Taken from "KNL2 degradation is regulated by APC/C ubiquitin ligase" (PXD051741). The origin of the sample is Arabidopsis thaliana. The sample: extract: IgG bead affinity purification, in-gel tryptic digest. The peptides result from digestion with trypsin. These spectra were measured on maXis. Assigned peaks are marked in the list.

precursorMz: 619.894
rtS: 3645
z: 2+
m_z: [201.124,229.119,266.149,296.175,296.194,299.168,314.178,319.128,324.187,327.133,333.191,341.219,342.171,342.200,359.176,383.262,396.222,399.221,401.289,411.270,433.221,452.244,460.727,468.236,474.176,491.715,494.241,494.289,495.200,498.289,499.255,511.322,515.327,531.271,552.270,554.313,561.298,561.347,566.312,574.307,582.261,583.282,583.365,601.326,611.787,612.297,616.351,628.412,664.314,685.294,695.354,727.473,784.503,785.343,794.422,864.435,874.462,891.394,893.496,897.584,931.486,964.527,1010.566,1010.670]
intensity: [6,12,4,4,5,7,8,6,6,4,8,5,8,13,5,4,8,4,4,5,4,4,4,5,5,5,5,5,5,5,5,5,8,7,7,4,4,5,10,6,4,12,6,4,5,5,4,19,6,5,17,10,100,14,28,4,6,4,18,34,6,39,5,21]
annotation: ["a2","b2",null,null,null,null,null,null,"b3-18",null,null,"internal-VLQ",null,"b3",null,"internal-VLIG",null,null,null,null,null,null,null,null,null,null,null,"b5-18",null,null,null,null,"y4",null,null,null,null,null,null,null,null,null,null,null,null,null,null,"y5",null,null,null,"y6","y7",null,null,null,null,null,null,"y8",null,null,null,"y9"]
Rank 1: EVLIGVLQIVR
ID confidence: 99%
Chemical formula: C57H103N15O15
Explained intensity: 40%
Bonds covered: 6 of 10
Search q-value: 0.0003
Residues the ladder does not order: E1-V2, Q8-R11